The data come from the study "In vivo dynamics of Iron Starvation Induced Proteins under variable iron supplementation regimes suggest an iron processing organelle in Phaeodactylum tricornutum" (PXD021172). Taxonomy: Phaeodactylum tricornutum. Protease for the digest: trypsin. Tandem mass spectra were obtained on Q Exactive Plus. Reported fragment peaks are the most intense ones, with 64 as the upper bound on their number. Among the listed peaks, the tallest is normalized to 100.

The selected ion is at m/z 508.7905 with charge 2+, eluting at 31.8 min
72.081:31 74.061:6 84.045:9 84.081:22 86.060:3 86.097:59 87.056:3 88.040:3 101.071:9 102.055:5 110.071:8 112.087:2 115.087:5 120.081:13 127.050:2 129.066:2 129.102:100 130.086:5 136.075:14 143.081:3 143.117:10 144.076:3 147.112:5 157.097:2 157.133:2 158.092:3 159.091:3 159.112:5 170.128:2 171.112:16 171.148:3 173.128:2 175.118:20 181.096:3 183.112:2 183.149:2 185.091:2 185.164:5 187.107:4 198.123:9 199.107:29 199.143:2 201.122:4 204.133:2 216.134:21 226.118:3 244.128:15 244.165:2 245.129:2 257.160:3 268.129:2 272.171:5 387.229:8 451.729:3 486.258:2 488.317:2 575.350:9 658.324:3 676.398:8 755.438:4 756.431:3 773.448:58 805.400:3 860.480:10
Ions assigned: 175.118: y1+ +R, 488.317: y4+ +SLL, 575.350: y5+ +S, 676.398: y6+ +T, 773.448: y7+ +P, 387.229: y7++, 860.480: y8+ +S, 157.097: b1+ +(cam)-V, 244.128: b2+ +S, 158.092: y1-NH3+, 755.438: y7-H2O+, 226.118: b2-H2O+, 129.102: a1+, 216.134: a2+, 171.112: PT-CO internal, 173.128: SL-CO internal, 181.096: PT-H2O internal, 183.112: SL-H2O internal, 185.091: SP internal, 199.107: PT internal, 201.122: SL internal, 486.258: PTSSL internal, 72.081: imm(V), 74.061: imm(T), 86.097: imm(L/I), 112.087: imm(R-NH3)
Candidates, best first: {"(cam)-VSPTSSLLR": "highly likely"}
Modified residues: carbamidomethylation on the N-terminus; Molecular formula: C43H77N13O15; Precursor mass error: +0.2 ppm; Share of listed intensity explained: 69%; Bonds covered: 6 of 8; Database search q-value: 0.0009; From protein: cytochrome-b5 reductase (PTTT1_LOCUS42549, A0A8J9TCR6); Protein positions: 42-50; Protein's organism: Phaeodactylum tricornutum